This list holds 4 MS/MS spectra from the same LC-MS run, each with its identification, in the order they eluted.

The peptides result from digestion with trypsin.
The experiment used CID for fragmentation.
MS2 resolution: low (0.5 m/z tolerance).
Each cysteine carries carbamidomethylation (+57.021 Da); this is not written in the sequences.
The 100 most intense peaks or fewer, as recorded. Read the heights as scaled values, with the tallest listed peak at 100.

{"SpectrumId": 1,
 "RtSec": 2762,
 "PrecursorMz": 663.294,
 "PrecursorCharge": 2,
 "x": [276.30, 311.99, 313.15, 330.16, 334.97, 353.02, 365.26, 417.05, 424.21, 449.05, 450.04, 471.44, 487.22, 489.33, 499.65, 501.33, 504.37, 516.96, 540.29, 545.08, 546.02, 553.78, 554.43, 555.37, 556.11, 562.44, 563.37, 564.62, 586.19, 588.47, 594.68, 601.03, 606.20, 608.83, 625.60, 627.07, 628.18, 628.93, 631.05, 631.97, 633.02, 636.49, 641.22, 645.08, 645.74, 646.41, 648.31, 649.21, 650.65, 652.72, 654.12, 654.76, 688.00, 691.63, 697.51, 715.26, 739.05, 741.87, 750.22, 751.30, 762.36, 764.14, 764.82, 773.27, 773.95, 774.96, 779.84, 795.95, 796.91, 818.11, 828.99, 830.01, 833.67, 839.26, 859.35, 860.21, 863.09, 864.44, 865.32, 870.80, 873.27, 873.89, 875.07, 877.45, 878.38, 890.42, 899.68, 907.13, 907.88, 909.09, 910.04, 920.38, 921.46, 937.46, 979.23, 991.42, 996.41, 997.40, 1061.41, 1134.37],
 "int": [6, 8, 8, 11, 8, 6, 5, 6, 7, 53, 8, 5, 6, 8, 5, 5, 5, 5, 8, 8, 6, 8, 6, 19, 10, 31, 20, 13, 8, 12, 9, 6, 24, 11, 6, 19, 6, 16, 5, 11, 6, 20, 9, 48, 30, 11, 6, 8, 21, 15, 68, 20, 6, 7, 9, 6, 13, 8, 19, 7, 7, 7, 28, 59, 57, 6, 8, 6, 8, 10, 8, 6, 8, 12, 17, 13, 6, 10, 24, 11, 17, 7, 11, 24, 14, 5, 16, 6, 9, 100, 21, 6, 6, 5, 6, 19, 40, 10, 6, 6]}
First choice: DTIMDSTLNCR, 0.99
Bond coverage: 7 of 10
Assigned peaks: y2 334.97, y3 449.05, y4 562.44, y6 750.22, y7 865.32, y8 996.41, y9²⁺ 555.37, b3 330.16, b8 877.45, b9 991.42, b8-H2O 859.35, b10-NH3 1134.37, p-H2O²⁺ 654.12, y3+i 450.04, y6+i 751.30, b8+i 878.38, y8+i 997.40

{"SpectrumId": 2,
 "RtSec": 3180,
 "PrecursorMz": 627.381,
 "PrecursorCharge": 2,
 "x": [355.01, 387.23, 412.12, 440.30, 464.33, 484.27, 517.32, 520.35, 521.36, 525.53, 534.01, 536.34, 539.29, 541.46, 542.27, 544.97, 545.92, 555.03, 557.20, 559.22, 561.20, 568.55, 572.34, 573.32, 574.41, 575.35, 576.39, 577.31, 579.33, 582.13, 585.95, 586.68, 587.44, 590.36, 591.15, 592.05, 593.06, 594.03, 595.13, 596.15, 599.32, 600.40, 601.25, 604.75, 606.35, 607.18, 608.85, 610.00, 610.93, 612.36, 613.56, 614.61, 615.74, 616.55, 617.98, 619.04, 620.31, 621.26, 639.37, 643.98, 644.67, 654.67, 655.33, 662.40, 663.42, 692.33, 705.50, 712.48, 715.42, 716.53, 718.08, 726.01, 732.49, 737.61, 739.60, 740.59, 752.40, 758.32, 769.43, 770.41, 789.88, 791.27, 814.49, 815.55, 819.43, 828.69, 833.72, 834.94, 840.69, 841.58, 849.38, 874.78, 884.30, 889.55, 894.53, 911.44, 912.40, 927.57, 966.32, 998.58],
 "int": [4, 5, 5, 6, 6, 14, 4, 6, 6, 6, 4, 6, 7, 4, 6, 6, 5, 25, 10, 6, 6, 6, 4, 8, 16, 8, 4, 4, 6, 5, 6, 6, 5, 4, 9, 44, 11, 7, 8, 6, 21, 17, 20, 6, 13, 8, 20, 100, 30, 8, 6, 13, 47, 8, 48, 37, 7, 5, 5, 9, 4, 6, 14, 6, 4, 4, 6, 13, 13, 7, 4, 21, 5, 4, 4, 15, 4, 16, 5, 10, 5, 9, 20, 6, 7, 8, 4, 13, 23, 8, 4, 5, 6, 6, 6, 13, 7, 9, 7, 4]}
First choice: APSALVQTVVLR, 0.99
Bond coverage: 6 of 11
Assigned peaks: y3 387.23, y6 715.42, y7 814.49, y8 927.57, y9 998.58, y11²⁺ 592.05, b5 440.30, b6 539.29, b6-H2O 521.36, p-H2O²⁺ 617.98, y6+i 716.53, y7+i 815.55

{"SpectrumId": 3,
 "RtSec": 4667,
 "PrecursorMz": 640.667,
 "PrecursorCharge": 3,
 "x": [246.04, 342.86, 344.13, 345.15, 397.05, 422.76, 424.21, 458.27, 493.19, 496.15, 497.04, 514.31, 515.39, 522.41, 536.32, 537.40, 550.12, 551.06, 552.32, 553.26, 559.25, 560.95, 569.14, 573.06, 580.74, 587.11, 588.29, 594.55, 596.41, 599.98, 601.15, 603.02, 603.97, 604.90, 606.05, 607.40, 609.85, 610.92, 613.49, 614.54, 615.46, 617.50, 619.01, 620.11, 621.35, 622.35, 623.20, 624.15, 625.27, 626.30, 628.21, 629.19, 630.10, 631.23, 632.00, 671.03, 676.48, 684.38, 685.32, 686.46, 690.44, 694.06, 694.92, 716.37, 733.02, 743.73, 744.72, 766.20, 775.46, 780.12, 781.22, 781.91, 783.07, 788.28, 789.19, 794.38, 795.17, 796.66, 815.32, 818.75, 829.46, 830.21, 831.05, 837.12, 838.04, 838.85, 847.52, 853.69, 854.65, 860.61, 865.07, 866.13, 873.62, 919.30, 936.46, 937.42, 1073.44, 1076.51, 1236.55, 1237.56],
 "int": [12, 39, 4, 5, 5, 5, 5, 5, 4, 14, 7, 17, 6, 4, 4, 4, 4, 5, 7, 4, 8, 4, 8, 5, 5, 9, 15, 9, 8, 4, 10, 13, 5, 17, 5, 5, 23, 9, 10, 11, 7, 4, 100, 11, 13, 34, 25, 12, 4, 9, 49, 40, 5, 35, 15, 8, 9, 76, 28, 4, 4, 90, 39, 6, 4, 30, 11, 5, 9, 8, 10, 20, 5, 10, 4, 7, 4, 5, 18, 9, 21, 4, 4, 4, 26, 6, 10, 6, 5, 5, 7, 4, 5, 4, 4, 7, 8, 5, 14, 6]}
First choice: QVLDLFQDNYPELVAR, 0.99
Bond coverage: 10 of 15
Assigned peaks: y2 246.04, y3 345.15, y4 458.27, y5 587.11, y6 684.38, y6²⁺ 342.86, y7 847.52, y9 1076.51, y10²⁺ 603.02, y11²⁺ 676.48, y12²⁺ 733.02, b6 716.37, b9 1073.44, b10 1236.55, b10²⁺ 619.01, b13²⁺ 788.28, b5-NH3 552.32, b10-H2O²⁺ 609.85, b14²⁺ or y14-H2O²⁺ 838.04, y6+i 685.32, b10+i 1237.56

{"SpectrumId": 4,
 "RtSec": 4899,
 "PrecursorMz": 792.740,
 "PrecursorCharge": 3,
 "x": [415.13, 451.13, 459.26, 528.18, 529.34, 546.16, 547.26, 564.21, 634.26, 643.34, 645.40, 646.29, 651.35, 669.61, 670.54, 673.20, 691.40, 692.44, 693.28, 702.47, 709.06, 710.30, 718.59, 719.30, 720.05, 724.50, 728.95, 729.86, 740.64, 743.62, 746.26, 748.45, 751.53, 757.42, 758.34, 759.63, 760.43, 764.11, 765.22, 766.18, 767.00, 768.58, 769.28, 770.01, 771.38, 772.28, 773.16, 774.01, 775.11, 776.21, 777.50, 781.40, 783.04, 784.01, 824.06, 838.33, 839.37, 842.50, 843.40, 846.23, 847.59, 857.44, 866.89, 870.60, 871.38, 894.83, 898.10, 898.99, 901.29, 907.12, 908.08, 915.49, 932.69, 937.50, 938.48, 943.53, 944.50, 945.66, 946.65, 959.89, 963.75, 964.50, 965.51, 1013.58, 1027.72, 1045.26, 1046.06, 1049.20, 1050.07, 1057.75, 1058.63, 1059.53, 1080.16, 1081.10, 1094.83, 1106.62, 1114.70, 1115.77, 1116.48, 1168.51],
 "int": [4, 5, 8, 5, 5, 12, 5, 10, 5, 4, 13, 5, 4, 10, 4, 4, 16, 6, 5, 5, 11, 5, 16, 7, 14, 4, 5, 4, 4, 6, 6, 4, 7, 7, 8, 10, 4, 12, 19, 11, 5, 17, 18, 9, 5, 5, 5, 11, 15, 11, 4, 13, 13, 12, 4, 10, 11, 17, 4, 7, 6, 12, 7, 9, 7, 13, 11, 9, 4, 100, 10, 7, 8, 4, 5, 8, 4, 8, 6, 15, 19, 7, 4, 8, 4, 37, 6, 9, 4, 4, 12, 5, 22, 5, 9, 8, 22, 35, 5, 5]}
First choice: STVYLPADIDSGVDGQIWQLAK, 0.99
Bond coverage: 11 of 21
Assigned peaks: y4 459.26, y5 645.40, y8 943.53, y9 1058.63, y13²⁺ 709.06, y17²⁺ 907.12, y18²⁺ 963.75, y19²⁺ 1045.26, y20²⁺ 1094.83, b4 451.13, b5 564.21, b20²⁺ 1080.16, b21²⁺ 1115.77, b17-H2O²⁺ 857.44, b21-H2O²⁺ 1106.62, y5+i 646.29, y8+i 944.50, y9+i 1059.53